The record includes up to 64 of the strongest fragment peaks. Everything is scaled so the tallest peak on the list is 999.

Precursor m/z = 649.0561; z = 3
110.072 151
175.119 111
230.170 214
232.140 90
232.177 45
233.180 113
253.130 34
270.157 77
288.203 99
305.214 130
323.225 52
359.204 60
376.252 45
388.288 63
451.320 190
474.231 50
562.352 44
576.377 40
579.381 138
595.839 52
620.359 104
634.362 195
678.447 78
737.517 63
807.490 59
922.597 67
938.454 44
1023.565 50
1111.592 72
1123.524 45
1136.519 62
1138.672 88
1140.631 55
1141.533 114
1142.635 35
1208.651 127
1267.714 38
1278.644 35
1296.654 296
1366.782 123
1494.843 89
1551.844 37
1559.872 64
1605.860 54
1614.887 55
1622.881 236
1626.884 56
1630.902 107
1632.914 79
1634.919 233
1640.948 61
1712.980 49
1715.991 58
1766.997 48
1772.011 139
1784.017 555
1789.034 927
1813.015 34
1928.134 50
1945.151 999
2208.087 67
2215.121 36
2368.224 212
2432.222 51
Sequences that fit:
  (+304.21)-K(+304.21)GQSEEVQK(+304.21) (0.99)
Modifications: a TMTpro tag on the N-terminus, a TMTpro tag on K1 and a TMTpro tag on K9 | Molecular formula: C66[13C]21H148N16[15N]6O26 | Calculated monoisotopic mass: 1944.1462 Da | Error: +0.2 ppm | Share of listed intensity explained: 32% | Bond coverage: 6 of 8 | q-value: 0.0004 | Protein match: Large ribosomal subunit protein eL24 (RPL24, A0A9F2QWU8) | Location: 61-69
Assigned peaks: 451.320 -> y1, 579.381 -> y2, 678.447 -> y3, 807.490 -> y4, 1023.565 -> y6, 1208.651 -> y8, 737.517 -> b1, 922.597 -> b3, 1138.672 -> b5, 1267.714 -> b6, 634.362 -> b6(2+), 1366.782 -> b7, 1494.843 -> b8, 562.352 -> y2-17, 1945.151 -> p, 305.214 -> whole tag

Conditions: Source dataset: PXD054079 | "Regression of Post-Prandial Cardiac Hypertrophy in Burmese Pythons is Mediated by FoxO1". Organism: Python bivittatus. Experimental condition: material: heart ventricle tissue; mixed: pooled feeding timepoints (TMT multiplex). The enzyme used for digestion was trypsin. For these measurements the instrument was Q Exactive HF-X. Multiply charged fragments may be listed at their singly charged m/z, since the data were charge-deconvoluted.